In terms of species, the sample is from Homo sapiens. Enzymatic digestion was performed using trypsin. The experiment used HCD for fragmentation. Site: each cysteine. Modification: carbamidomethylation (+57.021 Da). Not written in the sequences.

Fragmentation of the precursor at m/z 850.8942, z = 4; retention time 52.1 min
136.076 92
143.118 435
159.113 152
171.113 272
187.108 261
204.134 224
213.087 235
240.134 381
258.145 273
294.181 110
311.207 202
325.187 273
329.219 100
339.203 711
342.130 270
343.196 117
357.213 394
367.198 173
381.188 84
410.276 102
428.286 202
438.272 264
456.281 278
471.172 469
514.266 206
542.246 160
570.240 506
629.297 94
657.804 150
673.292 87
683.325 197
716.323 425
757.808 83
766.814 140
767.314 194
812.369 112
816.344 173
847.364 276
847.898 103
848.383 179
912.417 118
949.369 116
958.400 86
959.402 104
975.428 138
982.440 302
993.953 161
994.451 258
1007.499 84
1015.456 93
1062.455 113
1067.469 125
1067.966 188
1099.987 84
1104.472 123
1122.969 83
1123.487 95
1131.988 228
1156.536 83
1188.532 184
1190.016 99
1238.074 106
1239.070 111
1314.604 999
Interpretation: GLSVVPDEEVIEM[+15.9949]YEGSHVPLEQMSDFYGK
Est. probability: 0.99
Calculated monoisotopic mass: 3399.5527 Da; From protein: 5'-nucleotidase domain-containing protein 3 (NT5DC3, Q86UY8); Location: 176-205; Protein's organism: Homo sapiens; Residues whose order the peaks leave open: G1-L2, P6-E9, G16-H18, P20-L21, G29-K30
Assignments: 204.13: y2 | 367.20: y3 | 514.27: y4 | 629.30: y5 | 716.32: y6 | 847.36: y7 | 975.43: y8 | 1104.47: y9 | 1314.60: y11 | 657.80: y11^2+ | 847.90: y15^2+ | 912.42: y16^2+ | 993.95: y17^2+ | 1067.47: y18^2+ | 1131.99: y19^2+ | 1188.53: y20^2+ | 1238.07: y21^2+ | 982.44: y25^3+ | 1015.46: y26^3+ | 171.11: b2 | 258.15: b3 | 357.21: b4 | 456.28: b5 | 994.45: b18^2+ | 187.11: y2-NH3 | 958.40: y8-NH3 | 1099.99: y19-CH4SO^2+ | 1156.54: y20-CH4SO^2+ | 240.13: b3-H2O | 339.20: b4-H2O | 438.27: b5-H2O | 1007.50: b10-H2O | 143.12: a2 | 329.22: a4 | 428.29: a5 | 213.09: internal PD | 342.13: internal PDE | 381.19: internal GSHV | 471.17: internal PDEE | 570.24: internal PDEEV | 683.33: internal PDEEVI | 136.08: Imm-Y | 959.40: y8-NH3 13C | 1067.97: y18^2+ 13C